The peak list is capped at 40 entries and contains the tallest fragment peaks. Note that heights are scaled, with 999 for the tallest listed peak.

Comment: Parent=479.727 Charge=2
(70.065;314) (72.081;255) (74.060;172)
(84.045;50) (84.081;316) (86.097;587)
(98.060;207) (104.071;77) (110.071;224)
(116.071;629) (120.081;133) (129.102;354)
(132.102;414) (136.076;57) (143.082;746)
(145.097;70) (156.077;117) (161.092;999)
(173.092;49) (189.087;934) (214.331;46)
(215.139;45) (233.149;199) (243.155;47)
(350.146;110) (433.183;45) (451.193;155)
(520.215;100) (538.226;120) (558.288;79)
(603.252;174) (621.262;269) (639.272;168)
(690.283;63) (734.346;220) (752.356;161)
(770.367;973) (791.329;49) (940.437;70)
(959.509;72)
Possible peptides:
#1 STPDHTSTL (confident, 99%)
Monoisotopic mass: 957.4403 Da; Explained intensity: 61%; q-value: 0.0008; Protein match: WD repeat and coiled-coil-containing protein (WDCP, Q9H6R7); Location: 529-537; Measured neutral mass: 957.439 Da; Residues whose order the peaks leave open: S1-T2, P3-D4
Peak identities: 70.07 [immonium P] | 74.06 [immonium T] | 86.10 [immonium L/I] | 110.07 [immonium H] | 132.10 [y1] | 161.09 [a2] | 189.09 [b2] | 215.14 [y2-H2O] | 233.15 [y2] | 350.15 [internal PDH] | 451.19 [internal TPDH] | 520.22 [b5-H2O] | 538.23 [b5] | 558.29 [y5] | 621.26 [b6-H2O] | 639.27 [b6] | 752.36 [y7-H2O] | 770.37 [y7]

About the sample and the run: Organisms in this study: Homo sapiens and Human immunodeficiency virus 1. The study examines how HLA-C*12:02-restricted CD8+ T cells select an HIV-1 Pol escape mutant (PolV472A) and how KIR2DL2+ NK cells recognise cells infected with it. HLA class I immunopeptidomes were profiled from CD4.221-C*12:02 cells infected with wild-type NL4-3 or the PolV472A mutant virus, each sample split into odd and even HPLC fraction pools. Conditions of this sample: strain: CD4.221-C*12:02; material: B lymphoblastoid cells; treatment: HIV-1 NL4-3 PolV472A infection; genotype: virus Pol V472A mutant; time: 3 days post infection; extract: HLA class I peptides (W6/32 immunoprecipitation); fraction: odd fraction pool. No protease digestion was performed before the peptides were measured. For these measurements the instrument was Q Exactive HF.